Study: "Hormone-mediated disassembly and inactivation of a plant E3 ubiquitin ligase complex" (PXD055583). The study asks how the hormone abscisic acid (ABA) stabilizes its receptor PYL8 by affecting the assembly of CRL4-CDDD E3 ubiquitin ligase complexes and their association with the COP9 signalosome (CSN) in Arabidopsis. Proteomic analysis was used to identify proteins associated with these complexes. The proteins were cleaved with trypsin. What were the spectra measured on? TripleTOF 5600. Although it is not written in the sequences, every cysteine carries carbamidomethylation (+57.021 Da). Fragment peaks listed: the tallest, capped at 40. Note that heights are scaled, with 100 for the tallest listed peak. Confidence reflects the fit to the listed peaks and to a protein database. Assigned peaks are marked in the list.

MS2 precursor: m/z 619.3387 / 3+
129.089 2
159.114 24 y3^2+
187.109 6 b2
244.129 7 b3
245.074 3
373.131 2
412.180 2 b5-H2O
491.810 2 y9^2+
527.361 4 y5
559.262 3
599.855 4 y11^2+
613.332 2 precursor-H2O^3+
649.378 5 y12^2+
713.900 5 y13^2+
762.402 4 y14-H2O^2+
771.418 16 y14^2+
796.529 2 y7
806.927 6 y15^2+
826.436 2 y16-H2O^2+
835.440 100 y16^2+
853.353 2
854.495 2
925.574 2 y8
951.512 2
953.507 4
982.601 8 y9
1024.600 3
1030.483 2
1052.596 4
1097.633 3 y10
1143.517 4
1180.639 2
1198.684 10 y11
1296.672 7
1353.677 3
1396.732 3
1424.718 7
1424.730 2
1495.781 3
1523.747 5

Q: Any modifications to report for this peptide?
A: No reportable modification.

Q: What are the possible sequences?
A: SVGADEVTDGERLPLAVK (prob. 0.99)

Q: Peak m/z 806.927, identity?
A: m/z 806.927 = y15^2+; the last 15 residues (ADEVTDGERLPLAVK), charge 2+.

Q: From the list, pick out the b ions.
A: b2 and b3.

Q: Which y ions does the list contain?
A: y3, y5, y7, y8, y9, y10, y11, y12, y13, y14, y15 and y16.